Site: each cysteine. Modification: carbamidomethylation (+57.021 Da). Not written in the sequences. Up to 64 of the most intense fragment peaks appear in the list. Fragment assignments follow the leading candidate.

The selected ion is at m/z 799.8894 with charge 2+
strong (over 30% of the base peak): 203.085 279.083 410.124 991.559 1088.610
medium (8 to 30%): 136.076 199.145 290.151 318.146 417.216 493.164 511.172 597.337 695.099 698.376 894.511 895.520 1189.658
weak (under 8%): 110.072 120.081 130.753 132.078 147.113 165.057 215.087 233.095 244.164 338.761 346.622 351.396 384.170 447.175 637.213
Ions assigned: 147.113 y1 +K, 244.164 y2 +P, 597.337 y5 +PQQ, 894.511 y8 +PVT, 991.559 y9 +P, 1088.610 y10 +P, 1189.658 y11 +T, 279.083 b2 +M[Oxidation]M, 410.124 b3 +M, 511.172 b4 +T, 215.087 b2-CH4SO, 447.175 b4-CH4SO, 493.164 b4-H2O, 233.095 internal-MT, 895.520 y8 13C
Proposed peptides:
* M[Oxidation]MMTPPPVTPQQPK 65%
* MM[Oxidation]MTPPPVTPQQPK 35%
Source protein: RNA-binding protein 33 (RBM33, Q96EV2)
Position in protein: 370-383
Taxon: Homo sapiens

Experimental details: Source species: Homo sapiens. Proteins were cut into peptides with trypsin. The experiment used HCD for fragmentation.